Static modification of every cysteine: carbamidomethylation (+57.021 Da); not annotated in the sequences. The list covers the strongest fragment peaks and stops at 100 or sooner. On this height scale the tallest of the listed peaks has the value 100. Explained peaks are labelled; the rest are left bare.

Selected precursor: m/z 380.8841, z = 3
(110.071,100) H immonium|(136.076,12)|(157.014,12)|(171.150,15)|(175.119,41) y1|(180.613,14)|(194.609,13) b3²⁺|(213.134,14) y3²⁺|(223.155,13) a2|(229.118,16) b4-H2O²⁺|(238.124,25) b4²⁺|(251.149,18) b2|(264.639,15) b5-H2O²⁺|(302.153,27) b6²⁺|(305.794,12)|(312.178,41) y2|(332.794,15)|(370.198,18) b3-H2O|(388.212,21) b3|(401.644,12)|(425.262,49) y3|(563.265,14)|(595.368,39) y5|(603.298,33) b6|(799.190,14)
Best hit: HLHSAGIIHR
Match probability: 99%
Alternative assignments: none
PTMs: none | Calculated mass: 1139.6312 Da | Precursor error: -0.6 ppm | Explained intensity: 80% | Backbone bonds with an ion: 8 of 9 | Order not fixed by the main ion series: H1-L2

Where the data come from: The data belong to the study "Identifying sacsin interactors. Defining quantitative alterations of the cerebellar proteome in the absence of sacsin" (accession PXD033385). The study's record names Homo sapiens and Mus musculus. Conditions of this sample: strain: C57BL/6; material: cerebellum; genotype: Sacs knockout; extract: whole tissue lysate (8 M urea); method: Orbitrap Exploris 480. Enzyme: trypsin. Fragmentation mode: HCD.